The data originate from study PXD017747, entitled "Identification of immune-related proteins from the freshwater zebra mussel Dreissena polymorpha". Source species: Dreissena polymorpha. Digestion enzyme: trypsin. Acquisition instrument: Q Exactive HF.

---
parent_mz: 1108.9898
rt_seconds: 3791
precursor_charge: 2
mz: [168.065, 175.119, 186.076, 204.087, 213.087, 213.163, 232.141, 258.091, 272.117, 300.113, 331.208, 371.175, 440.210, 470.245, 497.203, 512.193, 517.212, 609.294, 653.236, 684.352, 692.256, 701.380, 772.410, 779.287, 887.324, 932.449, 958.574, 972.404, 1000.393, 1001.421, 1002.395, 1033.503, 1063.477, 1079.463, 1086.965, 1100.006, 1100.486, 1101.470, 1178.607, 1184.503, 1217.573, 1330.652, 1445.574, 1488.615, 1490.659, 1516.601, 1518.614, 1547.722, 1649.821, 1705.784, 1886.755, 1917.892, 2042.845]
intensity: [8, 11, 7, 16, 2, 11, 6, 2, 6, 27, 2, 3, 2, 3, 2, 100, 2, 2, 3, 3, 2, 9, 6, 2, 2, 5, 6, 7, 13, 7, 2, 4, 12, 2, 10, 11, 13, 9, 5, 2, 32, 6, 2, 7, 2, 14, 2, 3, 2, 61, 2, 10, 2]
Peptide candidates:
1. C(pyrocam)RPDGTGC(cam)LPSTC(cam)APC(cam)LVGR (75%)
Precursor neutral mass: 2215.965 Da
Fragment ions: 175.12 = y_1+, 213.09 = PD internal, 232.14 = y_2+, 258.09 = PC(cam) internal, 272.12 = a_2+, 300.11 = b_2+, 331.21 = y_3+, 371.18 = C(cam)LP internal, 470.25 = PC(cam)LV internal, 512.19 = b_4+, 517.21 = PSTC(cam)A internal, 609.29 = y_11++, 653.24 = b_6-NH3+, 684.35 = y_6-NH3+, 701.38 = y_6+, 772.41 = y_7+, 887.32 = b_8+, 932.45 = y_8+, 972.40 = a_9+, 1000.39 = b_9+, 1033.50 = y_9+, 1100.49 = precursor-NH3++, 1184.50 = b_11+, 1217.57 = y_11+, 1330.65 = y_12+, 1445.57 = b_13+, 1488.62 = a_14+, 1516.60 = b_14+, 1547.72 = y_14+, 1705.78 = y_16+, 1886.76 = b_17+, 1917.89 = y_18+, 2042.85 = b_19+